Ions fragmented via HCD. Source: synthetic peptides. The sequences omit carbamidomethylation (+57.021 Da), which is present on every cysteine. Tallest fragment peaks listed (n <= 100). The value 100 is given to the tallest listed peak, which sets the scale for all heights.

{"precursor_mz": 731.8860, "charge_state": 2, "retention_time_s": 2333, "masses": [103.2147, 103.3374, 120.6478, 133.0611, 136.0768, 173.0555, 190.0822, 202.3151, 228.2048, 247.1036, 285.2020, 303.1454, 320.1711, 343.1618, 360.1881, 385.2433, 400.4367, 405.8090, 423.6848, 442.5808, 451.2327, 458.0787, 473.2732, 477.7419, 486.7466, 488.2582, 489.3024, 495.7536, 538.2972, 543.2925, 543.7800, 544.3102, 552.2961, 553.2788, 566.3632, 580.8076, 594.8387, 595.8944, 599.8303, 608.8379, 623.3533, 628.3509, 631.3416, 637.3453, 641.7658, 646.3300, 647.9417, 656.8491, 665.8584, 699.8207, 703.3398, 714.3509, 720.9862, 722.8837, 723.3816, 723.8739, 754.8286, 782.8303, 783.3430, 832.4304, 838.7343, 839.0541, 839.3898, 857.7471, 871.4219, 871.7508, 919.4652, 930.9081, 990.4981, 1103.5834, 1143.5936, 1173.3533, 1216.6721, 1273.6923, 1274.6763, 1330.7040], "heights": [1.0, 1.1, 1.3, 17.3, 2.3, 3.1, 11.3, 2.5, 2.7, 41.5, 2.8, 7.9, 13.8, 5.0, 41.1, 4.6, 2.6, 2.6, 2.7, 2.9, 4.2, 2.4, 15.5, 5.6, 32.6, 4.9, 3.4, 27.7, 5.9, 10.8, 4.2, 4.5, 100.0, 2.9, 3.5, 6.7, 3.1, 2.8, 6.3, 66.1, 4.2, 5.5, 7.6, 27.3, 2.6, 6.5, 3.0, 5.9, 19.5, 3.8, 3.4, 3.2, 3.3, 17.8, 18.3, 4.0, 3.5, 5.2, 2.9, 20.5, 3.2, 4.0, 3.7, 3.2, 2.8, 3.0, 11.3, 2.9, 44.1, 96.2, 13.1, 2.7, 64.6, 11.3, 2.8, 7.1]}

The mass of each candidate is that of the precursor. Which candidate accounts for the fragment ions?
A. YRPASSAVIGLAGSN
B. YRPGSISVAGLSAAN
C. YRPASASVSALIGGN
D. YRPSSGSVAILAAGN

Answer: C, YRPASASVSALIGGN. The b and y ion matches total 8 for A, 5 for B, 23 for C and 8 for D.

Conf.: 99%
Explained peaks: {"y1": 133.0611, "y2": 190.0822, "y3": 247.1036, "y4": 360.1881, "y5": 473.2732, "y6": 544.3102, "y7": 631.3416, "y13": 1143.5936, "b2": 320.1711, "b4": 488.2582, "b6": 646.3300, "b8": 832.4304, "b9": 919.4652, "b10": 990.4981, "b10++": 495.7536, "b11": 1103.5834, "b11++": 552.2961, "b12": 1216.6721, "b12++": 608.8379, "b13": 1273.6923, "b13++": 637.3453, "b14": 1330.7040, "b14++": 665.8584, "y2-NH3": 173.0555, "y4-NH3": 343.1618, "b2-NH3": 303.1454, "b9-H2O++": 451.2327, "b10-H2O++": 486.7466, "b11-H2O++": 543.2925, "b11-NH3++": 543.7800, "b12-H2O++": 599.8303, "b14-H2O++": 656.8491, "parent-H2O++": 722.8837, "SALI internal": 385.2433, "Y immonium": 136.0768, "parent-H2O++ M+1": 723.3816}